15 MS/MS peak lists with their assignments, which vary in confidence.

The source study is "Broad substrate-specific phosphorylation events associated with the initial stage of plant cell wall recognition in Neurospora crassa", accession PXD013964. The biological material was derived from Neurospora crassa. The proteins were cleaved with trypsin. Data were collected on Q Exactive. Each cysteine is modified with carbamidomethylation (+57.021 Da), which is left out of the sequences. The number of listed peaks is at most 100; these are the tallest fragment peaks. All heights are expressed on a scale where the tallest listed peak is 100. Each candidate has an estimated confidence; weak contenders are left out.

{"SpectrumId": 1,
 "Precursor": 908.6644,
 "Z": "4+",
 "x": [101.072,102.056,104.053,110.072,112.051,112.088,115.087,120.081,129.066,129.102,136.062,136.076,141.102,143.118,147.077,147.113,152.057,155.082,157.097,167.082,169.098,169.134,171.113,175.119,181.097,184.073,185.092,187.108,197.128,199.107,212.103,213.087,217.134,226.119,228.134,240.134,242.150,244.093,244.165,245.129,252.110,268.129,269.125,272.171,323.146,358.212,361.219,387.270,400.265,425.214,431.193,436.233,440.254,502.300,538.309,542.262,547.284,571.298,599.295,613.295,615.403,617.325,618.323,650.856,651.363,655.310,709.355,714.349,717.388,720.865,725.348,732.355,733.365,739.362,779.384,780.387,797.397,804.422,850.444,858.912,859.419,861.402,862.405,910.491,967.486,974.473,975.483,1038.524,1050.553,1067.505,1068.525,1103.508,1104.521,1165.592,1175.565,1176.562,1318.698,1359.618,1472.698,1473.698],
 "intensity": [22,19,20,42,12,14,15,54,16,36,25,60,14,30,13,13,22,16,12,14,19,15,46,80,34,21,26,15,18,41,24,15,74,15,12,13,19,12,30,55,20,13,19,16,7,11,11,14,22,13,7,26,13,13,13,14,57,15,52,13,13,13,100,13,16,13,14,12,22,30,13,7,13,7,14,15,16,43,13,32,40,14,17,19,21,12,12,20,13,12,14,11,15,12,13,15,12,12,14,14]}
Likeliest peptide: SSSSPDVVHGGS[+79.9663]PVGPIHEDNIMSPTYSVAGESVR
Chance of being right: 0.35
Competing matches: SSSS[+79.9663]PDVVHGGSPVGPIHEDNIMSPTYSVAGESVR [0.20]; S[+79.9663]SSSPDVVHGGSPVGPIHEDNIMSPTYSVAGESVR [0.15]; SS[+79.9663]SSPDVVHGGSPVGPIHEDNIMSPTYSVAGESVR [0.10]; something unlisted [0.20]
The fragments leave the site open.
Annotation (top candidate): {"y6": 618.32, "y1": 175.12, "Y immonium": 136.08, "y5": 547.28, "y8": 804.42, "H immonium": 110.07, "y7": 717.39, "y9": 967.49, "M immonium": 104.05, "internal-HGG": 252.11, "E immonium": 102.06, "y10": 1068.53, "R-NH3 immonium": 112.09, "a2": 147.08, "y26-H2O++": 1359.62, "internal-VAG": 228.13, "y11": 1165.59, "b3-H2O": 244.09, "y3": 361.22}

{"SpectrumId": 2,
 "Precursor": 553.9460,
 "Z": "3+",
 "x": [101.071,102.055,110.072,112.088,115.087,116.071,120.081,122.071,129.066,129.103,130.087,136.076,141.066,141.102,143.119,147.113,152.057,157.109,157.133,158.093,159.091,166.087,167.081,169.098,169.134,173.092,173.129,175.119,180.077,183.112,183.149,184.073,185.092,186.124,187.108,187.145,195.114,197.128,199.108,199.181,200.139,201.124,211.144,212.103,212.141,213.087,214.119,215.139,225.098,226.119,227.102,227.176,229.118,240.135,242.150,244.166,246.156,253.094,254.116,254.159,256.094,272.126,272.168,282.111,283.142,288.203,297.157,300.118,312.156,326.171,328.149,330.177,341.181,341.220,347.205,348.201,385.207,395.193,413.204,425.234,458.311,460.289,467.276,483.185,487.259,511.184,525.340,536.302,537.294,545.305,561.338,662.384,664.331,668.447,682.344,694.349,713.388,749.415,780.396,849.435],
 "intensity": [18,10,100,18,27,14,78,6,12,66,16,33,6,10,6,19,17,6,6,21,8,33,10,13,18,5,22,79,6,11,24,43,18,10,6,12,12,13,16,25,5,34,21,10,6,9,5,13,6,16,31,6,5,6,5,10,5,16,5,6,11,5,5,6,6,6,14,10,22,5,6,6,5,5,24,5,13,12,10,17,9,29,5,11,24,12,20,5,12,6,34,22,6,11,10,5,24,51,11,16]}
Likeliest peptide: TT[+79.9663]DILSSISTTLTAR
Chance of being right: 0.70
Competing matches: T[+79.9663]TDILSSISTTLTAR [0.15]; TTDILS[+79.9663]SISTTLTAR [0.05]; TTDILSS[+79.9663]ISTTLTAR [0.05]
The fragments leave the site open.
Annotation (top candidate): {"y1": 175.12, "y7": 749.42, "y5": 561.34, "y4": 460.29, "y3": 347.21, "y6": 662.38, "y1-NH3": 158.09, "b2-H3PO4": 185.09, "R-NH3 immonium": 112.09, "b4": 511.18, "a4": 483.19, "b3-H3PO4": 300.12, "b4-H3PO4": 413.20, "y3-NH3": 330.18, "y1-H2O": 157.11, "y2": 246.16, "y5-H2O++": 272.17}

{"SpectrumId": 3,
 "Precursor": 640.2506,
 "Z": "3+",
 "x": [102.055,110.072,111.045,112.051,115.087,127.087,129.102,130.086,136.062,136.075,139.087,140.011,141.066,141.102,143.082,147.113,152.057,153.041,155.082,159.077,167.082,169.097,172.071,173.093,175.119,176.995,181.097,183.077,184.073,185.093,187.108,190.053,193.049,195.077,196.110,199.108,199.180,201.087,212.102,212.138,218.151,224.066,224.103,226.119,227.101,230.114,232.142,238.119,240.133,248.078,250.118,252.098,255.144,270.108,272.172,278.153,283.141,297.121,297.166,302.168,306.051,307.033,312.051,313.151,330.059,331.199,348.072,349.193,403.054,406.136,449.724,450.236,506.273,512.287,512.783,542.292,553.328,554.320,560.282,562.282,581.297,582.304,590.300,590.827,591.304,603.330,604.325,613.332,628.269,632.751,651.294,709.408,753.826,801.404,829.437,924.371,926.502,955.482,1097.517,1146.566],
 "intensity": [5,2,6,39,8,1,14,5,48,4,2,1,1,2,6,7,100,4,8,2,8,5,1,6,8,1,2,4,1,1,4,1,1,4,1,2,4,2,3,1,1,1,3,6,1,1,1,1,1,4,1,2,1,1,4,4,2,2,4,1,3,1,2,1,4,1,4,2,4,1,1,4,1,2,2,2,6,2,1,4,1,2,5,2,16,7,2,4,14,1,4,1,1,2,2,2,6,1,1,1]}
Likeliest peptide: EANGNVS[+79.9663]DKEDDDTAMK
Chance of being right: 0.90
Annotation: {"y1-H2O": 129.10, "y1": 147.11, "a2": 173.09, "a1": 102.06, "y1-NH3": 130.09, "b2-H2O": 183.08, "y4": 450.24, "y2": 278.15, "b2": 201.09, "b3-H2O": 297.12, "y8": 924.37, "y3": 349.19, "y5++": 283.14, "y14-H3PO4++": 753.83}

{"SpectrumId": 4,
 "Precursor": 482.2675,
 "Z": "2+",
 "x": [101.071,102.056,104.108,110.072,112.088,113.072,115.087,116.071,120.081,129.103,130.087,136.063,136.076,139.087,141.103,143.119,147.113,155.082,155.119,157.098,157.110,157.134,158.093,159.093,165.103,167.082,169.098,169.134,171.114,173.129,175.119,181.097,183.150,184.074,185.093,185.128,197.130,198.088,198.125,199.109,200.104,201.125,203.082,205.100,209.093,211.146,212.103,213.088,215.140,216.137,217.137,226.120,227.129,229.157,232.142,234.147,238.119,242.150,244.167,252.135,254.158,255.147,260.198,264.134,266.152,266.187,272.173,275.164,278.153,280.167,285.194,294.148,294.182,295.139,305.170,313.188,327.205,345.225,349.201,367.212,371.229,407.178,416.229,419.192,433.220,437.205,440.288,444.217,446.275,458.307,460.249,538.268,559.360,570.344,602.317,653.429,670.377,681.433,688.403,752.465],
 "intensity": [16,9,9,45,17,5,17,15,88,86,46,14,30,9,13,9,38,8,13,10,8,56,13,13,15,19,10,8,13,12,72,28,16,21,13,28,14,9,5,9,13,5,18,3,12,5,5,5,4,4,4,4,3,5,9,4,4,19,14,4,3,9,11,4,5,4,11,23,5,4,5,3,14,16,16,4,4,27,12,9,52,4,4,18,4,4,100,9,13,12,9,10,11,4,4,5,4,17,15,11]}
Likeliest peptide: IAGAIPT[+79.9663]IK
Chance of being right: 0.99
Annotation: {"y4-H3PO4": 440.29, "y1-H2O": 129.10, "a2": 157.13, "y1-NH3": 130.09, "y1": 147.11, "b2": 185.13, "b3": 242.15, "y7-H3PO4": 681.43, "internal-AGA": 200.10, "y2": 260.20, "y8-H3PO4": 752.47, "y4": 538.27, "a4": 285.19, "b4": 313.19}

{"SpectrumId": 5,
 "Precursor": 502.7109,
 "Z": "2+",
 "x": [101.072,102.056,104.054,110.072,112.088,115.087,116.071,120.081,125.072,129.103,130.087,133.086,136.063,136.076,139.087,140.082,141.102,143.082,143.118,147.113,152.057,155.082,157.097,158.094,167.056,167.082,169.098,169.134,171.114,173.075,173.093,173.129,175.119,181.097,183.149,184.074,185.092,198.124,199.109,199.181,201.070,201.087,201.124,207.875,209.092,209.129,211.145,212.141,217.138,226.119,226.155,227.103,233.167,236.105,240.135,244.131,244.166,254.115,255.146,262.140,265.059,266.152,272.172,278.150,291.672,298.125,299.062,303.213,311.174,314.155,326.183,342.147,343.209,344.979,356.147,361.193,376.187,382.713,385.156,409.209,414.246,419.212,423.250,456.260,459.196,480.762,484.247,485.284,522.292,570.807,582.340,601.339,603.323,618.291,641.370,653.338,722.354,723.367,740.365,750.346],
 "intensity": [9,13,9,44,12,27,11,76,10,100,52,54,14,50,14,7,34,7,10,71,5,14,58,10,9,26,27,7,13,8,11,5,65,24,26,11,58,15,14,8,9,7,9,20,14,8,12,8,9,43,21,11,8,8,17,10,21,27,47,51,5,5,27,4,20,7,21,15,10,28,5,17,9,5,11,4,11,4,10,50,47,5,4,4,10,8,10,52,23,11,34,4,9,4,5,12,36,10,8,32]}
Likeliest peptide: S[+79.9663]PSMLFDK
Chance of being right: 0.80
Competing matches: SPS[+79.9663]MLFDK [0.15]
The fragments leave the site open.
Annotation (top candidate): {"y1-H2O": 129.10, "F immonium": 120.08, "y1": 147.11, "y1-NH3": 130.09, "y2": 262.14, "y3": 409.21, "y6-H2O": 722.35, "b3-H3PO4": 254.12, "b2-H3PO4": 167.08, "y4": 522.29, "y5": 653.34, "internal-LFD": 376.19, "y2-H2O": 244.13, "b4-H3PO4": 385.16, "M immonium": 104.05, "y6": 740.37, "b2": 265.06, "y7++": 419.21}

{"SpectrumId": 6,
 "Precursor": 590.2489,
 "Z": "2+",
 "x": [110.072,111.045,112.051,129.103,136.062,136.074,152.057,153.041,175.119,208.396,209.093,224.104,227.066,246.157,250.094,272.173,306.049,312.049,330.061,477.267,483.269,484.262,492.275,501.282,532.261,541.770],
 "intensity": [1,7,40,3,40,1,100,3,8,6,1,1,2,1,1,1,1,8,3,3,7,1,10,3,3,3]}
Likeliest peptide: T[+79.9663]RSVGAS[+79.9663]SVR
Chance of being right: 0.15
Competing matches: T[+79.9663]RSVGASS[+79.9663]VR [0.15]; TRS[+79.9663]VGASS[+79.9663]VR [0.10]; TRS[+79.9663]VGAS[+79.9663]SVR [0.10]; something unlisted [0.50]
The fragments leave the site open.
Annotation (top candidate): {"y1": 175.12, "b5-H3PO4": 483.27, "y5-H3PO4": 501.28}

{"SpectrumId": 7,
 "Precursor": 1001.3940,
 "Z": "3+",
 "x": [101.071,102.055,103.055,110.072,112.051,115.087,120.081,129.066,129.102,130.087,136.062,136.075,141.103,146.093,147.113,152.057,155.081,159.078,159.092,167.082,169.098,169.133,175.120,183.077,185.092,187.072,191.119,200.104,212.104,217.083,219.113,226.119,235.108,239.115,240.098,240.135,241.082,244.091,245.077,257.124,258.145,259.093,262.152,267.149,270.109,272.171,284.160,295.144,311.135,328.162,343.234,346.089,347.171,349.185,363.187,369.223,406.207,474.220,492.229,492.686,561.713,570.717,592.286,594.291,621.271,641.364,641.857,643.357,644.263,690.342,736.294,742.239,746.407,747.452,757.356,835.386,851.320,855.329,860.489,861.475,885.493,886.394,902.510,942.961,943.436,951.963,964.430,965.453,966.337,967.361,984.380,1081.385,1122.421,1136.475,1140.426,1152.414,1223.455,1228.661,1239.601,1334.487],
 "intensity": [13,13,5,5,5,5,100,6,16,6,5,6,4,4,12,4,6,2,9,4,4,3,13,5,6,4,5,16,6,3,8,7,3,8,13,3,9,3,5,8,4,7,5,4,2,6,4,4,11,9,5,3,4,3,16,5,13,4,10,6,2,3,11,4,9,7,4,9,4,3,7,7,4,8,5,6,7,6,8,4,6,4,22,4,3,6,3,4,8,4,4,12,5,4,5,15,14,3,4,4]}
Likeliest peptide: YPS[+79.9663]AENLESSFFAQQAADDDDEESEK
Chance of being right: 0.99
Annotation: {"F immonium": 120.08, "y1-H2O": 129.10, "y3": 363.19, "y10": 1152.41, "y11": 1223.46, "Q immonium": 101.07, "E immonium": 102.06, "y1": 147.11, "y9": 1081.39, "y5++": 311.14, "y4": 492.23, "y5": 621.27, "internal-AQQ": 328.16, "y8": 966.34, "b6": 742.24, "y6": 736.29, "y7": 851.32, "Y immonium": 136.08, "b7": 855.33, "y1-NH3": 130.09, "b10-H2O": 1140.43, "b7-H3PO4": 757.36, "y4-H2O": 474.22, "y12-NH3": 1334.49, "b6-H3PO4": 644.26, "b8-NH3": 967.36, "b8": 984.38, "internal-FAQ": 347.17, "y2-H2O": 258.15, "b8-H3PO4": 886.39, "internal-DDD": 346.09}

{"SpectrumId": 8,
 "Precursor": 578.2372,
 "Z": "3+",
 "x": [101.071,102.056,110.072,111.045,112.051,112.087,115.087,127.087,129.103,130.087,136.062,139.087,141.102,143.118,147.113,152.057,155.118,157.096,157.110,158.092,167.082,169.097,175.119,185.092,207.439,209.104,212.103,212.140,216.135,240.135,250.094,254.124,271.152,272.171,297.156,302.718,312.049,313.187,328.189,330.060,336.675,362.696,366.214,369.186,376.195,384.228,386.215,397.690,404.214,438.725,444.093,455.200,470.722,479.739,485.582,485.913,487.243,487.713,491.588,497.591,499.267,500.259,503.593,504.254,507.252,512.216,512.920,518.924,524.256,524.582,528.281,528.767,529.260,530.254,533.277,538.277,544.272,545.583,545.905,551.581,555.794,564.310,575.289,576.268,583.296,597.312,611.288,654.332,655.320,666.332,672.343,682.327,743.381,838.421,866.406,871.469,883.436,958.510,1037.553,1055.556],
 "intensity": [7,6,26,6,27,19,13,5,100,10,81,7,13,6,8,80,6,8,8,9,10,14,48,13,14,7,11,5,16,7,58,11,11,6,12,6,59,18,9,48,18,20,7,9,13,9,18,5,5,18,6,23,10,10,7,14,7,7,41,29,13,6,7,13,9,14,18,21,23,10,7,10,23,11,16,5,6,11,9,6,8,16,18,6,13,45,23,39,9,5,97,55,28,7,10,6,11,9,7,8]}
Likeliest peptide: NRIDRS[+79.9663]M[+15.9949]S[+79.9663]PNPNR
Chance of being right: 0.90
Annotation: {"y1": 175.12, "y5": 597.31, "b6-H3PO4++": 362.70, "R-NH3 immonium": 112.09, "y3": 386.22, "b4": 499.27, "b2-NH3": 254.12, "b2": 271.15, "precursor-H3PO4+++": 545.58, "y1-NH3": 158.09, "y3-NH3": 369.19, "b5++": 328.19, "y1-H2O": 157.11, "y4": 500.26, "y6-H3PO4": 666.33}

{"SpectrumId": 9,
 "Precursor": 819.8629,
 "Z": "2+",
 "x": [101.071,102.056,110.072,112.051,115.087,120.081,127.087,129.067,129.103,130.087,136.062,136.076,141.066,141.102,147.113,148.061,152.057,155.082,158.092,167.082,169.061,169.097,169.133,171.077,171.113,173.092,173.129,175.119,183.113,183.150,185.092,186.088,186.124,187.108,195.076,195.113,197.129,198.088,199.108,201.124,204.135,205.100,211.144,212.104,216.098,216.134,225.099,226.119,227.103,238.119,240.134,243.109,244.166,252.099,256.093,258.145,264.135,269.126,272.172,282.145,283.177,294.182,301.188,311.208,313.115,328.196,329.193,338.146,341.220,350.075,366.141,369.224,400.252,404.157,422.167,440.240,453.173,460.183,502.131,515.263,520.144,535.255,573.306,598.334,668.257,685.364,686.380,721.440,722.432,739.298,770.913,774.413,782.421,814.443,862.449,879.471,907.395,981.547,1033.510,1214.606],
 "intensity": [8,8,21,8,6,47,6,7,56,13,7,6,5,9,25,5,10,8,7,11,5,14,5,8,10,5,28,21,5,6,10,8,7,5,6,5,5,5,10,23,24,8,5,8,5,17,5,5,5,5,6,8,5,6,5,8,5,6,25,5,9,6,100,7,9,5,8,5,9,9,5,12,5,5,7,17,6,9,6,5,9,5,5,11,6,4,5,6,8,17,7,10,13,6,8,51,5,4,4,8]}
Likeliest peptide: QGT[+79.9663]STLVGT[+79.9663]FSVPGK
Chance of being right: 0.20
Competing matches: QGT[+79.9663]ST[+79.9663]LVGTFSVPGK [0.15]; QGTS[+79.9663]T[+79.9663]LVGTFSVPGK [0.10]; QGTST[+79.9663]LVGT[+79.9663]FSVPGK [0.10]; something unlisted [0.45]
The fragments leave the site open.
Annotation (top candidate): {"y3": 301.19, "y1-H2O": 129.10, "F immonium": 120.08, "y1": 147.11, "y2": 204.14, "y1-NH3": 130.09, "y8-H3PO4": 774.41, "y3-H2O": 283.18, "b3-NH3": 350.08, "b2": 186.09, "a1": 101.07, "y2-H2O": 186.12, "a2": 158.09, "b3-H3PO4": 269.13, "b2-NH3": 169.06, "y2-NH3": 187.11, "b9-H3PO4": 907.40, "y4": 400.25}

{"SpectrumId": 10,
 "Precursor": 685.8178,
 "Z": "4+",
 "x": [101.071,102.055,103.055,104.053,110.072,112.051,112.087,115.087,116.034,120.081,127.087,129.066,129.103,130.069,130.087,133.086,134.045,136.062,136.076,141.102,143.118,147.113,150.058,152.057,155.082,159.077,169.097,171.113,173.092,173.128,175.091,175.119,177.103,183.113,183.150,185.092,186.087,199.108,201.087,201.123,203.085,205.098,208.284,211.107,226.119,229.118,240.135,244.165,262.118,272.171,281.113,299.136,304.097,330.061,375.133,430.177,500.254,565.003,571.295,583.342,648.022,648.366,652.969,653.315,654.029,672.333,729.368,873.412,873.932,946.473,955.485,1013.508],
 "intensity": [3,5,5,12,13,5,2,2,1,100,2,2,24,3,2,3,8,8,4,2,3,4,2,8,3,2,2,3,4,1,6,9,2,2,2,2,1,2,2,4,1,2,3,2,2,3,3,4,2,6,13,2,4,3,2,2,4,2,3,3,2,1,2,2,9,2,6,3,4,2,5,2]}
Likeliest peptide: MADGMVKPTYERPSLS[+79.9663]PAGTASHTR
Chance of being right: 0.65
Competing matches: MADGMVKPTYERPS[+79.9663]LSPAGTASHTR [0.15]; MADGMVKPT[+79.9663]YERPSLSPAGTASHTR [0.05]
The fragments leave the site open.
Annotation (top candidate): {"H immonium": 110.07, "M immonium": 104.05, "y1": 175.12, "y7": 729.37, "a2": 175.09, "E immonium": 102.06, "y18-H3PO4++": 955.49, "y4": 500.25, "Y immonium": 136.08, "y5": 571.30, "R-NH3 immonium": 112.09, "b4": 375.13, "b2": 203.09}

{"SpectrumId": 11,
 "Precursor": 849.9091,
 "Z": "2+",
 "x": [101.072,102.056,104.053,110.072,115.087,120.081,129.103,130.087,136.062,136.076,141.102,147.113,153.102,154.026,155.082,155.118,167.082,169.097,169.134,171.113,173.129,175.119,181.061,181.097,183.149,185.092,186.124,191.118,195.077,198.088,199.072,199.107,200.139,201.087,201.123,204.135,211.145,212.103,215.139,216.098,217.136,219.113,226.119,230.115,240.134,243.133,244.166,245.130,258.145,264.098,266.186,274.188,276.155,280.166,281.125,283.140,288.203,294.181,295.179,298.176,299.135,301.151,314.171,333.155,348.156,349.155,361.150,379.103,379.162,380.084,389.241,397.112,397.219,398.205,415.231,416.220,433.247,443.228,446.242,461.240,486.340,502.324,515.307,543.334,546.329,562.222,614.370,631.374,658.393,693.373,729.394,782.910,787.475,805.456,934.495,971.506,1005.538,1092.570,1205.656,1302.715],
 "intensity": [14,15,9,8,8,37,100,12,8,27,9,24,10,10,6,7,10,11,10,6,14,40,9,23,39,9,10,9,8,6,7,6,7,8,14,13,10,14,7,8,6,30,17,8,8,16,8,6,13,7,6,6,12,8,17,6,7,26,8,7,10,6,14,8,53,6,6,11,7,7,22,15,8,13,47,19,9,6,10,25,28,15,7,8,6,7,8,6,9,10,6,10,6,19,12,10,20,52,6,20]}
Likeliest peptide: QST[+79.9663]PISAEFGDLVVR
Chance of being right: 0.98
Annotation: {"internal-AEF": 348.16, "y10": 1092.57, "y1": 175.12, "F immonium": 120.08, "y4": 486.34, "y12": 1302.72, "y9": 1005.54, "y7": 805.46, "b3": 397.11, "E immonium": 102.06, "a1": 101.07, "y8": 934.50, "b3-H2O": 379.10, "b3-H3PO4": 299.14, "y13-H3PO4++": 693.37, "y6": 658.39, "b2": 216.10, "internal-PIS-H2O": 280.17, "b3-NH3": 380.08, "internal-PIS": 298.18, "b2-NH3": 199.07, "y11": 1205.66, "b2-H2O": 198.09, "y2": 274.19}

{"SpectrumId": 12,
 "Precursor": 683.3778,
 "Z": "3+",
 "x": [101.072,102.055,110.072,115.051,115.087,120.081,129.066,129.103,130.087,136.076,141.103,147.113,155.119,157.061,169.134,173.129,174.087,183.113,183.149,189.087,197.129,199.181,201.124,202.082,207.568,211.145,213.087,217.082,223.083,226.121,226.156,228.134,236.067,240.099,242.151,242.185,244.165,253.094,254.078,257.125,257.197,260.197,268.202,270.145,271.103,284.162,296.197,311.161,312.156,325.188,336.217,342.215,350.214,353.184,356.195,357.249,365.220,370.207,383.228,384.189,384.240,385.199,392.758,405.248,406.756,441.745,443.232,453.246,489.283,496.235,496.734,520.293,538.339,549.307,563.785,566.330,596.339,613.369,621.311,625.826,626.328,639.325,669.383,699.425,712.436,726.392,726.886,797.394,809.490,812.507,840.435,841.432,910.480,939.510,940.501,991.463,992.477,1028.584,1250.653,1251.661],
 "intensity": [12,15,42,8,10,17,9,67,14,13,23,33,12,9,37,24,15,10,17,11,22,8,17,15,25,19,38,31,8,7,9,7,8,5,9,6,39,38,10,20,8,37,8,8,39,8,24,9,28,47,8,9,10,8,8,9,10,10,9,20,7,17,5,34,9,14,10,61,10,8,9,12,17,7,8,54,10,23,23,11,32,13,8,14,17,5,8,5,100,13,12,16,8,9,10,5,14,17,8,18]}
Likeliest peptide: KKS[+79.9663]YPLISEIPVQQLPK
Chance of being right: 0.99
Annotation: {"y7": 809.49, "b2++": 129.10, "internal-PVQQ": 453.25, "internal-PVQQL": 566.33, "internal-PVQ": 325.19, "y2": 244.17, "y7++": 405.25, "y1": 147.11, "y5": 613.37, "b9-H3PO4": 1028.58, "y6": 712.44, "E immonium": 102.06, "y1-NH3": 130.09, "b6-H3PO4": 699.43, "Y immonium": 136.08, "b7-H3PO4": 812.51, "Q immonium": 101.07, "y5-NH3": 596.34, "b6-H3PO4++": 350.21, "internal-QQL": 370.21, "b4-H3PO4": 489.28, "y2-H2O": 226.16, "b7-H3PO4++": 406.76, "y3": 357.25, "b2": 257.20, "b7": 910.48, "b9++": 563.79, "internal-VQQ": 356.20, "b6": 797.39}

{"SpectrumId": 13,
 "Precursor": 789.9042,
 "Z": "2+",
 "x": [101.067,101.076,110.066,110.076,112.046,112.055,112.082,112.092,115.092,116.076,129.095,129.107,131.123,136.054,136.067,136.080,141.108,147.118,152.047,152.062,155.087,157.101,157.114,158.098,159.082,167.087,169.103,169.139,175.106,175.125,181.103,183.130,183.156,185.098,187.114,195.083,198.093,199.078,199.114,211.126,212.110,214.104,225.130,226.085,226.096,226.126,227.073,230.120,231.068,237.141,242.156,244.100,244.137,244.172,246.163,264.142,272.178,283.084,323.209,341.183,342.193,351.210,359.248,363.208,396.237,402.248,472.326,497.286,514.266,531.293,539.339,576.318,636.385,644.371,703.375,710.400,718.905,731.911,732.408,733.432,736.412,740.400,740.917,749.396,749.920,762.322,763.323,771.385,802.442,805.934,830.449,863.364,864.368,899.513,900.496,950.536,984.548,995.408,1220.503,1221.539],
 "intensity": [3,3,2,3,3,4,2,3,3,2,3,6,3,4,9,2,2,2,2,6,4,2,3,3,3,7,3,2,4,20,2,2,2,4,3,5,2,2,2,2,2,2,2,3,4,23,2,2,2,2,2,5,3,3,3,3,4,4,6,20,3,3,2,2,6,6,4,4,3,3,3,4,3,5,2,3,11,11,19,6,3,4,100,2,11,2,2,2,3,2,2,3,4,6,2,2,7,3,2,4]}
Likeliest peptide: RAVS[+79.9663]TPAIATPTSAR
Chance of being right: 0.55
Competing matches: RAVST[+79.9663]PAIATPTSAR [0.35]
The fragments leave the site open.
Annotation (top candidate): {"precursor-H3PO4++": 740.92, "y10": 984.55, "b4-H3PO4": 396.24, "b5-H3PO4": 497.29, "y5-NH3": 514.27, "y5": 531.29, "b10-H3PO4": 950.54, "y7": 703.38}

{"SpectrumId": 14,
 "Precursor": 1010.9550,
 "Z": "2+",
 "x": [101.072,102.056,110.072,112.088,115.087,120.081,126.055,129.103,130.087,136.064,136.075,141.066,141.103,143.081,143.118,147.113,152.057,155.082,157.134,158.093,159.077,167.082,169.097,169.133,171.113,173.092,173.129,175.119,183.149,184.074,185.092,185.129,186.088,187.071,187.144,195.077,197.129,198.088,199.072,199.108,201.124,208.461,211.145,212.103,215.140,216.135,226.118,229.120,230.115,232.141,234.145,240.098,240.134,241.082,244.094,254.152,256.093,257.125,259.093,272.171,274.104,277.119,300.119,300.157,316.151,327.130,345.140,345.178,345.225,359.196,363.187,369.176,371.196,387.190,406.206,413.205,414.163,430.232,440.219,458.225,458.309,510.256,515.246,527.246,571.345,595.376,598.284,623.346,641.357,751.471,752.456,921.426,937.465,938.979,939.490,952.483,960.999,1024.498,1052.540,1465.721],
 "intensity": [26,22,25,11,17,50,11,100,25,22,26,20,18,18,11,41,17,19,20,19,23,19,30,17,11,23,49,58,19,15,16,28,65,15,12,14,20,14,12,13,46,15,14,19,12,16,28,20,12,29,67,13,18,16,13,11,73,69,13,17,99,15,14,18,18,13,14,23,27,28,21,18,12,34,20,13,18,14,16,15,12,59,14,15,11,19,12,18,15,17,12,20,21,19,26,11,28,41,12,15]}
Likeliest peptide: ASDLASAS[+79.9663]TISGEQIFESK
Chance of being right: 0.50
Competing matches: ASDLAS[+79.9663]ASTISGEQIFESK [0.30]; ASDLASAST[+79.9663]ISGEQIFESK [0.15]
The fragments leave the site open.
Annotation (top candidate): {"y1-H2O": 129.10, "b3": 274.10, "b3-H2O": 256.09, "y2": 234.15, "y4": 510.26, "F immonium": 120.08, "y1": 147.11, "y9": 1024.50, "b4": 387.19, "a4": 359.20, "Q immonium": 101.07, "y1-NH3": 130.09, "y3-H2O": 345.18, "b2": 159.08, "E immonium": 102.06, "y8": 937.47, "y3": 363.19, "b2-H2O": 141.07, "internal-ASA-H2O": 212.10, "internal-SDL": 316.15, "b4-H2O": 369.18, "y5": 623.35, "internal-DLA": 300.16, "b5-H2O": 440.22, "y2-H2O": 216.14, "b5": 458.23, "b6-H2O": 527.25, "y14-H3PO4": 1465.72, "a5": 430.23, "internal-ASA": 230.12, "b7-H2O": 598.28, "internal-EQI": 371.20}

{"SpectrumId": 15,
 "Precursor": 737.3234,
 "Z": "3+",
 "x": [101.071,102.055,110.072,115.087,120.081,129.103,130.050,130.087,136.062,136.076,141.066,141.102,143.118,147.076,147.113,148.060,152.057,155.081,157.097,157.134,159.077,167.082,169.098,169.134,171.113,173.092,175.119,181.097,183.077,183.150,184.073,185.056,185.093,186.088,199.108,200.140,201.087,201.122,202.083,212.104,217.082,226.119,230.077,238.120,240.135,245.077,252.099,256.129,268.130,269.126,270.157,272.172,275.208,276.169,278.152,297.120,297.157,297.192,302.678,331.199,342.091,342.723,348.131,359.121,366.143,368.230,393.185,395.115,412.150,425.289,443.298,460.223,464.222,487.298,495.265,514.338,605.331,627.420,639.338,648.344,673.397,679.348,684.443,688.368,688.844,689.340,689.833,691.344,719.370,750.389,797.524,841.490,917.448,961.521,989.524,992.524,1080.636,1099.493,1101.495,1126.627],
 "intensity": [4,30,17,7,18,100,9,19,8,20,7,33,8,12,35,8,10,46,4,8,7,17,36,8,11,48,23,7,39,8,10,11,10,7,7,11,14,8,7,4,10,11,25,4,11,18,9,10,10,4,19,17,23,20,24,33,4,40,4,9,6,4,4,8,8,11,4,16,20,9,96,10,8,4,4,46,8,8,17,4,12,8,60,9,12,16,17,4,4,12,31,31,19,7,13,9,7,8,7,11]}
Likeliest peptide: EANDEDNDEDS[+79.9663]VLGLAPAKK
Chance of being right: 0.90
Annotation: {"y1-H2O": 129.10, "y4": 443.30, "y7": 684.44, "a2": 173.09, "y5": 514.34, "internal-PAK": 297.19, "b2-H2O": 183.08, "y1": 147.11, "b3-H2O": 297.12, "y8": 797.52, "a1": 102.06, "y2": 275.21, "b4-H2O": 412.15, "y1-NH3": 130.09, "b2": 201.09, "internal-APA": 240.14, "internal-APAK": 368.23, "y4-H2O": 425.29, "y6": 627.42, "internal-NDE": 359.12, "y11-H3PO4": 1080.64, "y7++": 342.72}